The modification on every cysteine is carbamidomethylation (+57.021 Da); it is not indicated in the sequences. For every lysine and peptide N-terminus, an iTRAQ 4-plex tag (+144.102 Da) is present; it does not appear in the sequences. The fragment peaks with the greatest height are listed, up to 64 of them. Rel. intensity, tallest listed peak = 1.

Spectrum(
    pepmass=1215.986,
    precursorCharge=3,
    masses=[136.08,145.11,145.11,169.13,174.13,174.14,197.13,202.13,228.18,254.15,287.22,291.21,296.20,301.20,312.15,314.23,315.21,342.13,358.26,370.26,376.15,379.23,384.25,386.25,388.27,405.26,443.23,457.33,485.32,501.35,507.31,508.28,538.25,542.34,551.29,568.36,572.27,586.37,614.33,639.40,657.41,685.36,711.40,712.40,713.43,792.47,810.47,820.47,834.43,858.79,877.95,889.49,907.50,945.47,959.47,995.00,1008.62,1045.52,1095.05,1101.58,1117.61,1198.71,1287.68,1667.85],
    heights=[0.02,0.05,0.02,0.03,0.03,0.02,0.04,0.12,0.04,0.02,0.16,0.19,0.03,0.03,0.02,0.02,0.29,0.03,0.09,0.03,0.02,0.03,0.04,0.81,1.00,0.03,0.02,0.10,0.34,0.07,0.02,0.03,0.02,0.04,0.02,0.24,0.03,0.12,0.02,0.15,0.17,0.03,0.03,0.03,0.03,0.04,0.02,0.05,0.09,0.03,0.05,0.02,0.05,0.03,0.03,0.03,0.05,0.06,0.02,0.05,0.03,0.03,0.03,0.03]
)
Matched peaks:
- 136.08: immonium Y
- 169.13: internal PV-CO
- 174.13: a1+
- 197.13: internal PV
- 202.13: b1+
- 287.22: a2+
- 291.21: y1+
- 296.20: internal PVV
- 312.15: internal DPV
- 315.21: b2+
- 342.13: internal PED
- 358.26: a3+
- 370.26: y2-H2O+
- 376.15: internal VM[Oxidation]E
- 386.25: b3+
- 388.27: y2+
- 443.23: internal PVVM[Oxidation]
- 457.33: a4+
- 485.32: b4+
- 501.35: y3+
- 507.31: internal YAK
- 538.25: internal PEDPV
- 568.36: b5-H2O+
- 572.27: internal PVVM[Oxidation]E
- 586.37: b5+
- 614.33: internal KPED
- 639.40: b6-H2O+
- 657.41: b6+
- 685.36: internal PVVM[Oxidation]EI
- 713.43: y5-CH4SO+
- 792.47: a7+
- 820.47: b7+
- 889.49: b8-H2O+
- 907.50: b8+
- 1008.62: y8-CH4SO+
- 1287.68: b22++
Proposed peptide: GIAVTAYSPLGSPDRPYAKPEDPVVM[Oxidation]EIPK, 90%
Bonds covered: 12 of 29
Source protein: Aldo-keto reductase family 1 member B7 (Akr1b7, P21300)
Species: Mus musculus
Stretches of unproven order: P9-D22, P23-E27

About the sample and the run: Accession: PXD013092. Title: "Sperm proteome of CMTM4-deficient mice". Organism: Mus musculus. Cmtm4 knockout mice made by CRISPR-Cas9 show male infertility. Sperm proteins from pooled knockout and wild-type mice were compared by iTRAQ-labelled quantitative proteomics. Digestion: trypsin. The mass spectrometer was Q Exactive.